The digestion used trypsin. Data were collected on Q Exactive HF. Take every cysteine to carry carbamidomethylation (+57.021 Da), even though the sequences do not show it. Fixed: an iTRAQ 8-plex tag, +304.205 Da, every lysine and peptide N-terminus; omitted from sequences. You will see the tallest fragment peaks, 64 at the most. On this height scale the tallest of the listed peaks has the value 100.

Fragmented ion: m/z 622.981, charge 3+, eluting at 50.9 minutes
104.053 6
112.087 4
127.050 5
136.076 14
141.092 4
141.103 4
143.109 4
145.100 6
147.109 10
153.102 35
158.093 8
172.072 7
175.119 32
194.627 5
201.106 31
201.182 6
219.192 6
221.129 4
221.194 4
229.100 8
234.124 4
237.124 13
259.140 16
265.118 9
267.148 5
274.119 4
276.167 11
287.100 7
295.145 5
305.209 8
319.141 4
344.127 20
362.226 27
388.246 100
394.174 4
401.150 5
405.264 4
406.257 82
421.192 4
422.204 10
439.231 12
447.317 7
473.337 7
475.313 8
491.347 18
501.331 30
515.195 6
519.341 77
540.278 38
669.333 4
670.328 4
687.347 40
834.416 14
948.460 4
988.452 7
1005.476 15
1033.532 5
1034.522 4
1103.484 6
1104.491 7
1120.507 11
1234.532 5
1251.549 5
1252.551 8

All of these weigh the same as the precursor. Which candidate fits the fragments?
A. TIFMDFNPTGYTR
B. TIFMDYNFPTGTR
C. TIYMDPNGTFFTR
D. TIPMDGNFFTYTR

Answer: D
A count of matched b and y ions gives 5 for A, 4 for B, 4 for C and 13 for D.

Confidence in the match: 0.99
Assignments: 104.053 (M immonium), 112.087 (R-NH3 immonium), 136.076 (Y immonium), 158.093 (y1-NH3), 172.072 (int GN), 175.119 (y1), 201.106 (int PM-CO), 229.100 (int PM), 237.124 (int TY-CO), 259.140 (y2-NH3), 265.118 (int TY), 267.148 (int FF-CO), 276.167 (y2), 287.100 (int DGN), 295.145 (int FF), 319.141 (int GNF), 344.127 (int PMD), 401.150 (int PMDG), 406.257 (b1), 422.204 (y3-NH3), 439.231 (y3), 491.347 (a2), 501.331 (b2-H2O), 515.195 (int PMDGN), 519.341 (b2), 540.278 (y4), 669.333 (y5-H2O), 687.347 (y5), 834.416 (y6), 948.460 (y7), 988.452 (y8-NH3), 1005.476 (y8), 1033.532 (b7), 1103.484 (y9-NH3), 1104.491 (y9-NH3 isotope), 1120.507 (y9), 1234.532 (y10-NH3), 1251.549 (y10)